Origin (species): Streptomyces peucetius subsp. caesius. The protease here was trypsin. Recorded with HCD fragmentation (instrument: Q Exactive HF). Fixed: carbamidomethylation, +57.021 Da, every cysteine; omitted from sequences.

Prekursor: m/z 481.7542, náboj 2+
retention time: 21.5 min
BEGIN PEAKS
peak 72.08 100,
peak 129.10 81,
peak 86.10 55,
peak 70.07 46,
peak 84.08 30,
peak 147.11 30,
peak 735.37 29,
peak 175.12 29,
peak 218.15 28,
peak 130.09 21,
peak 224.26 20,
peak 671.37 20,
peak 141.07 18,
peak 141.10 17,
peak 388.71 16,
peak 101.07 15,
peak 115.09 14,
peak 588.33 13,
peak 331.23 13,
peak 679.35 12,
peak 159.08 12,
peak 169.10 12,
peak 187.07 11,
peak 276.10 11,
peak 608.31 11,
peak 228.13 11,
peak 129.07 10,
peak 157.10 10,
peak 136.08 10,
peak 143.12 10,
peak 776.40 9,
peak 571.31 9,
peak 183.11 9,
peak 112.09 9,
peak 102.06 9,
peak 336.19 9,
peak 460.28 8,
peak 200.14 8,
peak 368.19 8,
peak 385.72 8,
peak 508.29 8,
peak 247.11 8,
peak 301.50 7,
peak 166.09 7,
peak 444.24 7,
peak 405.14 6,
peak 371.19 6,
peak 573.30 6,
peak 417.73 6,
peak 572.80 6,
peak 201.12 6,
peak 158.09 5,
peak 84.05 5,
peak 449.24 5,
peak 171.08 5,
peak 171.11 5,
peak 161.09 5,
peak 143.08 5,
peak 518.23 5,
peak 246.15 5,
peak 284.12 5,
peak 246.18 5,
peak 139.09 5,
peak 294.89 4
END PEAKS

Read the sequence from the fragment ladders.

The precursor's neutral mass is 961.494 Da, given m/z 481.7542 and charge 2+.

We read the y series from the C-terminus, starting from water plus a proton (19.018):
y1 147.11: +128.09 = K
y2 218.15: +71.04 = A
y3 331.23: +113.08 = L/I
y4 460.28: +129.05 = E
y5 588.33: +128.05 = Q
y6 735.37: +147.04 = M(+15.99)
From the last y ion up to MH+: 227.13 = perhaps A + R, or L/I + N, or Q + V (order unknown)

b ions, from the N-terminus, starting at a proton (1.007):
b 129.07: +128.06 = perhaps Q, or A + G (order unknown)
b 228.13: +99.06 = V

From these steps alone: [128.06]VM[Oxidation]QELAK. L = Leu or Ile.

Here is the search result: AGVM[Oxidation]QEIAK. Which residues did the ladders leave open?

128.06: AG, 128.059 by calculation
Peptide mass: 961.490 Da (calculated).

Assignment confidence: very strong
Assignments:
72.08,imm V
84.05,imm E-H2O
84.08,imm K-NH3
86.10,imm L/I
101.07,a2
102.06,imm E
129.07,b2
129.10,y1-H2O
130.09,y1-NH3
147.11,y1
200.14,a3
201.12,y2-NH3
218.15,y2
228.13,b3
331.23,y3
336.19,y6-CH4SO(2+)
368.19,y6(2+)
385.72,y7-CH4SO(2+)
405.14,int M[Oxidation]QE
417.73,y7(2+)
460.28,y4
518.23,int M[Oxidation]QEI
571.31,y5-NH3
588.33,y5
671.37,y6-CH4SO
735.37,y6